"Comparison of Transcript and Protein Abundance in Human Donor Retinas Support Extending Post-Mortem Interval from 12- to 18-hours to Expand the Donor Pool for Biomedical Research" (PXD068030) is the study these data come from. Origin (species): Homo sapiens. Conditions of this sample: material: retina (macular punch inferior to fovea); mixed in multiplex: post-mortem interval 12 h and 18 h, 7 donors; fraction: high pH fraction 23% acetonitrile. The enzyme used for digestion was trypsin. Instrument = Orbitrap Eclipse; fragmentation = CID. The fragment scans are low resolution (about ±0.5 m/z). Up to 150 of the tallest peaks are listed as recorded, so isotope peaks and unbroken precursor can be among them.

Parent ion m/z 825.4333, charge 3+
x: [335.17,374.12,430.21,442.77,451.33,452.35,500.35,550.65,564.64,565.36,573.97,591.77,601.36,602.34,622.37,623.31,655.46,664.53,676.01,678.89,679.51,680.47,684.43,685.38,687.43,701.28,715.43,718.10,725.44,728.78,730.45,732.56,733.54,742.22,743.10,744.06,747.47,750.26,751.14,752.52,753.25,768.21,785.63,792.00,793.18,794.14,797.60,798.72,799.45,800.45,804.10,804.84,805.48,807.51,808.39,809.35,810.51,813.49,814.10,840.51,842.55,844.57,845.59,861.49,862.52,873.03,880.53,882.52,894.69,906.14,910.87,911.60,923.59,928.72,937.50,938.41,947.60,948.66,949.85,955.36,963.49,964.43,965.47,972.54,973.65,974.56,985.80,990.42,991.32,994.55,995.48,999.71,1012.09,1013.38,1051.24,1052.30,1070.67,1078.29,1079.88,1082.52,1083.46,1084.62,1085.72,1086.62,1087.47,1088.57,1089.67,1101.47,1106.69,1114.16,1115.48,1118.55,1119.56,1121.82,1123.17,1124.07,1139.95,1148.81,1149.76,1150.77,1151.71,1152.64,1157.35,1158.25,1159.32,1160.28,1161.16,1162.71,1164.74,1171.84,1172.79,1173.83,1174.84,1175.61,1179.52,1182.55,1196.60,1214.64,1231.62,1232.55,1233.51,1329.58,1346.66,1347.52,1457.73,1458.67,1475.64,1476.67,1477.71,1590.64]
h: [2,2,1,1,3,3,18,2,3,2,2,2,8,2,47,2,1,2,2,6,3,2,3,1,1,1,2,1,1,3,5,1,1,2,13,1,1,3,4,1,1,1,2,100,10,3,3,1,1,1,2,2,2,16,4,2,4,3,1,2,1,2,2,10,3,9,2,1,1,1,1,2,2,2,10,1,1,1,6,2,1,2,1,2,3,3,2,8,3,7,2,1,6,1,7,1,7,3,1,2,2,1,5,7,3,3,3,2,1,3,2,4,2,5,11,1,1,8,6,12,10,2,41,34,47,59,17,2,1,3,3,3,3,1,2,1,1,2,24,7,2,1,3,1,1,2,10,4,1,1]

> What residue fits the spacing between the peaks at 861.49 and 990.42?
A difference of 128.93 is observed; it matches glutamate (E), residue mass 129.04.

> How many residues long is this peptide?
It contains 15 residues.

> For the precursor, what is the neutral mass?
It is 2473.278 Da, since (m/z − 1.00728) × 3 gives that value.

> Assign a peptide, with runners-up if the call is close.
[TMTpro]-FK[TMTpro]DEDLQEMENLAQR
ID confidence: high, 99%

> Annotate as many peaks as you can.
601.36 y5+, 730.45 y6+, 861.49 y7+, 990.42 y8+, 1118.55 y9+, 1231.62 y10+, 1346.66 y11+, 1475.64 y12+, 1012.09 y14++, 500.35 b3++, 622.37 b5++, 678.89 b6++, 743.10 b7++, 807.51 b8++, 873.03 b9++, 937.50 b10++, 994.55 b11++, 1051.24 b12++, 1086.62 b13++, 1150.77 b14++, 1458.67 y12-NH3+, 602.34 y5+ 13C, 862.52 y7+ 13C, 991.32 y8+ 13C, 1119.56 y9+ 13C, 1232.55 y10+ 13C, 1347.52 y11+ 13C, 1476.67 y12+ 13C

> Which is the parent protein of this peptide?
MAGUK p55 subfamily member 4 (MPP4, Q96JB8), residues 572 to 586.

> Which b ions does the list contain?
b3, b5, b6, b7, b8, b9, b10, b11, b12, b13 and b14.